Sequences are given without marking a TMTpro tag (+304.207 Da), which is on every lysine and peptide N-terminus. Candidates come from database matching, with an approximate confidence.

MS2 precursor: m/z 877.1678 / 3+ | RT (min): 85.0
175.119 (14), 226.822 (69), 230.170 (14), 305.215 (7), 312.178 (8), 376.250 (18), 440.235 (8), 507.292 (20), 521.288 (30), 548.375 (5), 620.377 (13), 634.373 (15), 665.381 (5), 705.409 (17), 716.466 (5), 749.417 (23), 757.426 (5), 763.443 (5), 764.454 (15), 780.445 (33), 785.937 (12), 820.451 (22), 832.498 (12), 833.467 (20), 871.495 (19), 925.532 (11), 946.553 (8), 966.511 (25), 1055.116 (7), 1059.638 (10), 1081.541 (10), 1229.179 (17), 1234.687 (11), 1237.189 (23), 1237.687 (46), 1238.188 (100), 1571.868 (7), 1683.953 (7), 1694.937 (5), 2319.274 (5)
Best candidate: TDIAQLLGKDADNLLQHR
P(correct): 99%
Alternative assignments: n/a
Elemental formula: C102[13C]14H195N29[15N]4O35 | Calculated mass: 2628.4844 Da | Cleavages seen: 13 of 17 | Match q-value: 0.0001 | Neutral mass: 2628.482 Da | Residues whose order the peaks leave open: T1-D2, A11-D12, N13-L15
Annotation:
175.119,y1
305.215,whole tag
312.178,y2
440.235,y3
521.288,b2
634.373,b3
705.409,b4
757.426,y10²⁺
780.445,y6
785.937,y11²⁺
832.498,b10²⁺
833.467,b5
871.495,parent-NH3³⁺
925.532,b12²⁺
946.553,b6
966.511,y8
1055.116,y16²⁺
1059.638,b7
1081.541,y9
1683.953,y12

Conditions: The proteins underwent trypsin digestion. Instrument: Orbitrap Fusion Lumos.